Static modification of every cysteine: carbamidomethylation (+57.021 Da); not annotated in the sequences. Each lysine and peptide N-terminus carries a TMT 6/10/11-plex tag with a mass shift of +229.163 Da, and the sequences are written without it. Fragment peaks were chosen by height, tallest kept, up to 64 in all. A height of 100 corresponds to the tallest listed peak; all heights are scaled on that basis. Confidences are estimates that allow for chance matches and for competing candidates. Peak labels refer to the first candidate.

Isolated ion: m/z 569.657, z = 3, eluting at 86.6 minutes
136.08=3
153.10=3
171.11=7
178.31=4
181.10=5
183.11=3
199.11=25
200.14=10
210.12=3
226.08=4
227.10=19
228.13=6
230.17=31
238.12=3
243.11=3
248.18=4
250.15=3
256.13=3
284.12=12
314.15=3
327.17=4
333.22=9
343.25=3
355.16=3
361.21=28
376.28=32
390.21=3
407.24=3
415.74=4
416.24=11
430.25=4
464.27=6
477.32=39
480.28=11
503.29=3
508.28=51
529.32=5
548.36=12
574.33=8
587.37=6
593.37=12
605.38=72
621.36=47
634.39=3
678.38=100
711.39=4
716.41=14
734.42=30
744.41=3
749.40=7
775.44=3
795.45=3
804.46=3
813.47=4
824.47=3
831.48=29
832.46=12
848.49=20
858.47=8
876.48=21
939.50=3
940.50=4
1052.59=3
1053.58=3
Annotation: y1 376.28; y2 477.32; y3 548.36; y4 605.38; y5 734.42; y6 831.48; y6 2+ 416.24; b1 361.21; b2 508.28; b3 621.36; b4 678.38; b5 775.44; b6 876.48; y4-H2O 587.37; y5-H2O 716.41; y6-H2O 813.47; y6-H2O 2+ 407.24; b6-H2O 858.47; a1 333.22; a2 480.28; a3 593.37; a6 848.49; int. LG 171.11; int. PT-H2O 181.10; int. PT 199.11; int. PE 227.10; int. GPT-H2O 238.12; int. GPT 256.13; int. PEG 284.12; int. PEGA 355.16; whole tag 230.17
Proposed peptide: MFLGPTPEGATK
Confidence in the match: 0.99
Competing matches: none
Intensity explained: 83%
Bonds covered: 11 of 11
Protein's organism: Mus musculus
Specificity: one end was not made by the enzyme

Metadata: The sample comes from Mus musculus. Recorded for this sample: material: jejunal tissue. The protease here was trypsin. Fragmentation by HCD; spectra measured on Orbitrap Fusion Lumos.